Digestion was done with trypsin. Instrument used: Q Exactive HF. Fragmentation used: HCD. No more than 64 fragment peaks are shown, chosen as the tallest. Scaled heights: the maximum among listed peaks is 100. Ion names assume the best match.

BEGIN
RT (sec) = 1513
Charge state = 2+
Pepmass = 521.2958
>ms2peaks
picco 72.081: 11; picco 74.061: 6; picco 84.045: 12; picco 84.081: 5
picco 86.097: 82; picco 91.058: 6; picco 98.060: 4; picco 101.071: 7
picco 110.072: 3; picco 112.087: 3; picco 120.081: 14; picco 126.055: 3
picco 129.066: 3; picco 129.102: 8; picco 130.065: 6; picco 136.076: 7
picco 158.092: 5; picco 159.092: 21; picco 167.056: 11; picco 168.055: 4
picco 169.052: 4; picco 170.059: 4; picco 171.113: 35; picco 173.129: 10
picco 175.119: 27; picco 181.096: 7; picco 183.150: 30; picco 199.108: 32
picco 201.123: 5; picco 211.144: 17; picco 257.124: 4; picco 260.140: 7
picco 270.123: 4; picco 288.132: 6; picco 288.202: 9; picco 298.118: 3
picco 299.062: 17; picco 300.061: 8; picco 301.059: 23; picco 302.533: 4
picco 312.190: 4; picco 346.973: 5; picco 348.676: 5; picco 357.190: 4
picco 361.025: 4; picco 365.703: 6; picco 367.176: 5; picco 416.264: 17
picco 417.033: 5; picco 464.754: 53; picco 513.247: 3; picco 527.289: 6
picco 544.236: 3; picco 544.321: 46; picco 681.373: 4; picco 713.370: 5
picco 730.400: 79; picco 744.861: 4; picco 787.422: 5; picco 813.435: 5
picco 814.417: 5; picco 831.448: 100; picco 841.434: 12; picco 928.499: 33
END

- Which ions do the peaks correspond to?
  175.119: y1, 288.202: y2, 416.264: y3, 544.321: y4, 730.400: y5, 365.703: y5++, 831.448: y6, 928.499: y7, 464.754: y7++, 211.144: b2, 312.190: b3, 158.092: y1-NH3, 527.289: y4-NH3, 713.370: y5-NH3, 357.190: y5-NH3++, 813.435: y6-H2O, 814.417: y6-NH3, 183.150: a2, 171.113: PT-CO internal, 181.096: PT-H2O internal, 199.108: PT internal, 257.124: QQ internal, 260.140: TW-CO internal, 270.123: TW-H2O internal, 288.132: TW internal, 513.247: PTWQ internal, 74.061: imm T, 84.045: imm Q-NH3, 86.097: imm L/I, 101.071: imm Q, 112.087: imm R-NH3, 159.092: imm W

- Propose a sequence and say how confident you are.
  LPTWQQIR (99%)

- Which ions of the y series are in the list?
  y1, y2, y3, y4, y5, y6 and y7.

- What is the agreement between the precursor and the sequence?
  theoretical_mz=521.2956; error=+0.3 ppm.

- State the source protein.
  GAP40 (BN1205_001980, B9PRA3), residues 9 to 16.

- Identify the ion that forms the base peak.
  The peak at m/z 831.448 is y6: the last 6 residues (TWQQIR), charge 1+.